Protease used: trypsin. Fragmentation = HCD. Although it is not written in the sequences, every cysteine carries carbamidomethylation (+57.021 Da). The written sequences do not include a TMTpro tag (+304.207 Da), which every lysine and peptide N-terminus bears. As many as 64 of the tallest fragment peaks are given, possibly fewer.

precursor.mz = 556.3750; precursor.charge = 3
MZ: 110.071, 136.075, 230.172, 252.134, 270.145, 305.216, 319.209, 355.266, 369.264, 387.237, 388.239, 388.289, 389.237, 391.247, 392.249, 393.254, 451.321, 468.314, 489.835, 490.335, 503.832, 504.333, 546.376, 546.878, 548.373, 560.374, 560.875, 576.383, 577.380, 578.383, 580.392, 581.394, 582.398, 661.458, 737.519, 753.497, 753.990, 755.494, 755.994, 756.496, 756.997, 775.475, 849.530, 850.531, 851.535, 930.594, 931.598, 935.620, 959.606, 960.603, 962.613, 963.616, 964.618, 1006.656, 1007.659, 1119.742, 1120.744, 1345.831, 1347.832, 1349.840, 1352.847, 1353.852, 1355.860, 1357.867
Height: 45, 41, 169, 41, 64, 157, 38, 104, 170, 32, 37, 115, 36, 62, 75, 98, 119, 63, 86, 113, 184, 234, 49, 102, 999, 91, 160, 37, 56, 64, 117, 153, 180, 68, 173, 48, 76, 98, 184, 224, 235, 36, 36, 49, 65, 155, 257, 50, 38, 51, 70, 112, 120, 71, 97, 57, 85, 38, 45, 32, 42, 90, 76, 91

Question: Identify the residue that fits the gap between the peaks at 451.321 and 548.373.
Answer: gap=97.052; residue=proline (P); residue mass=97.053

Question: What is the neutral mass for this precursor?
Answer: 1666.103 Da, from (m/z − 1.00728) × 3.

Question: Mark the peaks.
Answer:
451.32 → y1 +K
548.37 → y2 +P
661.46 → y3 +I
930.59 → y6 +PTA
737.52 → b1 +K
369.26 → b1 2+
935.62 → b3 +PT
468.31 → b3 2+
1006.66 → b4 +A
503.83 → b4 2+
1119.74 → b5 +I
560.37 → b5 2+
252.13 → internal-PTA-H2O
270.15 → internal-PTA
305.22 → tag ion

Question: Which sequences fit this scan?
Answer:
1. KPTAIPK: 98%

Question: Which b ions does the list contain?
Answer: b1, b3, b4 and b5.

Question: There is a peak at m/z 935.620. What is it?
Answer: Peak m/z 935.620 -> b3: the first 3 residues (KPT), charge 1+.